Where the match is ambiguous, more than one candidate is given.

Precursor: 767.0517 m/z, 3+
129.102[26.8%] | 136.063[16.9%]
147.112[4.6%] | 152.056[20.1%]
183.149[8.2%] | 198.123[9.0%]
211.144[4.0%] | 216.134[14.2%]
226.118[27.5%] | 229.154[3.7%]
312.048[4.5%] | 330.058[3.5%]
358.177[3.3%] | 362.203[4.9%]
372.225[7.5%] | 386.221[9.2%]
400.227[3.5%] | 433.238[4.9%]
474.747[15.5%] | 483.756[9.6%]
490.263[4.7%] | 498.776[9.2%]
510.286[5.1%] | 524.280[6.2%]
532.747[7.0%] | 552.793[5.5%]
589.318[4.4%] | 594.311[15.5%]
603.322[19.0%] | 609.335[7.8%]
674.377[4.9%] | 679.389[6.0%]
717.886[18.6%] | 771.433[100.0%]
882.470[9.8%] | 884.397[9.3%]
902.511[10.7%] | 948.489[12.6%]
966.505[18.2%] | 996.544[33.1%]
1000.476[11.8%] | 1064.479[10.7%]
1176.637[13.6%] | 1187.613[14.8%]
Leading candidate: DKRPLS[Phospho]GPDVGTPQPAGLASGAK (prob. 0.98)
Formula: C95H160N29O35P
Monoisotopic mass: 2298.1369 Da
Matched intensity: 56%
Protein: Serine/threonine-protein kinase PAK 4 (PAK4, O96013)
Protein positions: 176-198
Precursor neutral mass: 2298.133 Da
Explained peaks: y1-18 = 129.102; y1 = 147.112; int PL-28 = 183.149; int PL = 211.144; a2 = 216.134; b2-18 = 226.118; y4 = 362.203; y9^2+ = 386.221; b3 = 400.227; y5 = 433.238; b9-98^2+ = 474.747; y11-17^2+ = 490.263; y11^2+ = 498.776; b10-98^2+ = 524.280; b11-98^2+ = 552.793; y8 = 674.377; b6-98 = 679.389; y9 = 771.433; y10-17 = 882.470; b9-98 = 948.489; y11 = 996.544

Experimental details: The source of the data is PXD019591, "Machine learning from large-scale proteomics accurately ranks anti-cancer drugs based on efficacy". Origin (species): Homo sapiens. Sample conditions: material: cancer cell line. Protease for the digest: trypsin. MS instrument: Q Exactive Plus.